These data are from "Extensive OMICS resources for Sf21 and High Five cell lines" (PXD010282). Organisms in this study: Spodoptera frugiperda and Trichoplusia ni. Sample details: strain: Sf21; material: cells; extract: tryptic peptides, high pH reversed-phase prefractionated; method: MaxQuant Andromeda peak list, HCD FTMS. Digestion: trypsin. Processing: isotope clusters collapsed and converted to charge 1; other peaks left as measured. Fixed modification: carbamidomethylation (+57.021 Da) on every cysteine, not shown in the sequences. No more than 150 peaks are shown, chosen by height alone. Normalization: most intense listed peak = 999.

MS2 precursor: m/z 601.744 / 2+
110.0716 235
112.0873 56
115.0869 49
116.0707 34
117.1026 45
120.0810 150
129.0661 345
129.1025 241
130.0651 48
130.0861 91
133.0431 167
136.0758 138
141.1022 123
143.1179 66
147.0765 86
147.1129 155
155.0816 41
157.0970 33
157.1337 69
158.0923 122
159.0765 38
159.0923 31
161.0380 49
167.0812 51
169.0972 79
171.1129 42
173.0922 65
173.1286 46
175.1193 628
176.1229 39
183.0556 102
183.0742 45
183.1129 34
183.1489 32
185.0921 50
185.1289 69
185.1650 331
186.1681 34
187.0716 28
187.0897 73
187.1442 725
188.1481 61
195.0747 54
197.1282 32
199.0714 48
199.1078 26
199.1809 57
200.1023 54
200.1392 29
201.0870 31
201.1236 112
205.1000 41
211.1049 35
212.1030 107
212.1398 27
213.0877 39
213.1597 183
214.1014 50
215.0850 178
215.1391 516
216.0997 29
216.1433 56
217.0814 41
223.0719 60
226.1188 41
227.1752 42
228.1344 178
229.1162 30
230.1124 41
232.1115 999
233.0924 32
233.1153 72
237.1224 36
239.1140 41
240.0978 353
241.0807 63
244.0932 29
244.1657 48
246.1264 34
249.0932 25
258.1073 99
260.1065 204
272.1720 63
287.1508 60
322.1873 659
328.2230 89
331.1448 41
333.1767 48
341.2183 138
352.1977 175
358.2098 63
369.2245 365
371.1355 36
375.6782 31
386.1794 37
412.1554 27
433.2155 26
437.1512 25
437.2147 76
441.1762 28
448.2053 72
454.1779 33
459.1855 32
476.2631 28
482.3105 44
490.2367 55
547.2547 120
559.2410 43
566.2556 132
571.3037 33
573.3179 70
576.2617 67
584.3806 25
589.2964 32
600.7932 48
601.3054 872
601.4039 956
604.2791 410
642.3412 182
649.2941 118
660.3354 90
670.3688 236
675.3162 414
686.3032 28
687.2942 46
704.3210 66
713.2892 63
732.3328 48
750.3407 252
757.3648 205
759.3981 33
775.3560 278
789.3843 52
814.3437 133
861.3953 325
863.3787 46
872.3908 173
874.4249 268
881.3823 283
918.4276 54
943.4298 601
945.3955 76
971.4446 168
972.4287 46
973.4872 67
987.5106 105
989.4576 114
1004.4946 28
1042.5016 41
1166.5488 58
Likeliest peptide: EQMTM[+15.9949]EDFR
Estimated probability: 99%
Formula: C48H75N13O19S2 | Calculated monoisotopic mass: 1201.4744 Da | Bonds covered: 7 of 8 | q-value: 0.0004 | Cleavage: one end was not made by the enzyme | Order not shown by the fragments: E1-Q2
Peaks accounted for: R-NH3 immonium at 112.0873 | F immonium at 120.0810 | y1-NH3 at 158.0923 | y1 at 175.1193 | y1 M+1 at 176.1229 | a2 at 230.1124 | b2-H2O at 240.0978 | b2-NH3 at 241.0807 | b2 at 258.1073 | y2 at 322.1873 | b3-H2O at 371.1355 | y3 at 437.2147 | y4 at 566.2556 | y5-CH4SO at 649.2941 | y5 at 713.2892 | y6-CH4SO at 750.3407 | y6 at 814.3437 | y7-CH4SO at 881.3823 | y7 at 945.3955